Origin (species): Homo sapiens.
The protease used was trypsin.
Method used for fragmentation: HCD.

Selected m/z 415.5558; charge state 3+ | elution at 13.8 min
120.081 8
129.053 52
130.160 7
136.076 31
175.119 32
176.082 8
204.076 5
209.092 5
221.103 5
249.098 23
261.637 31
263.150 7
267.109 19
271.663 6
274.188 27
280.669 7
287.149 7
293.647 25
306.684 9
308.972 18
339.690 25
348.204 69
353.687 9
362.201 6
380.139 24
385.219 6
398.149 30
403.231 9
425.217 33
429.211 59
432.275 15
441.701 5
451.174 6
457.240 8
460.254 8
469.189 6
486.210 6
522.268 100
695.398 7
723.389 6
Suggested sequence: FRKQYPSYR (98%)
Modified residues: none | Chemical formula: C58H85N17O14 | Theoretical neutral mass: 1243.6462 Da | Share of listed intensity explained: 39% | Source protein: RNA polymerase II elongation factor ELL3 (ELL3, Q9HB65) | Residues: 359-367 | Protein's organism: Homo sapiens | Neutral mass: 1243.646 Da | Stretches of unproven order: F1-K3, S7-Y8
Assigned peaks: 120.081 [imm. F]; 136.076 [imm. Y]; 175.119 [y1]; 261.637 [y4^2]; 271.663 [b4-H2O^2]; 280.669 [b4^2]; 287.149 [b2-NH3]; 353.687 [b5-NH3^2]; 362.201 [b5^2]; 425.217 [y3]; 432.275 [b3]; 522.268 [y4]; 695.398 [a5]; 723.389 [b5]